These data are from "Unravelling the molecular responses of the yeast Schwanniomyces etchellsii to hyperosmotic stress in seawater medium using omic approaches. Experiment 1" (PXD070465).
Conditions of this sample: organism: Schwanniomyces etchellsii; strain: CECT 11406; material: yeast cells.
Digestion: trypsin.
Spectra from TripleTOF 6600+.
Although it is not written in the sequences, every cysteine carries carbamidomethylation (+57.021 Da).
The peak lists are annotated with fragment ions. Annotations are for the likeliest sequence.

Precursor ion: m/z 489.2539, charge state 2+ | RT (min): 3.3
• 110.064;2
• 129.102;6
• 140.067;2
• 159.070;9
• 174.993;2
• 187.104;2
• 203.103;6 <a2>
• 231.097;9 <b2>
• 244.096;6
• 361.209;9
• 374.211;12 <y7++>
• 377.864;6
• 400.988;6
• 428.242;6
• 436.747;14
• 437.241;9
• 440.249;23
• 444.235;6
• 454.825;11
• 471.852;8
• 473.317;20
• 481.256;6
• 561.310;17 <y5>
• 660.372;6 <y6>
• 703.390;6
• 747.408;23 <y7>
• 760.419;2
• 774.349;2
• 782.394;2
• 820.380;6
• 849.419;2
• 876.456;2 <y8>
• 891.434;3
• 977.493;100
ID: TESVNSGKR - confident
Modifications: none
Molecular formula: C38H68N14O16
Calculated monoisotopic mass: 976.4938 Da
Precursor error: -0.5 ppm
Intensity explained: 21%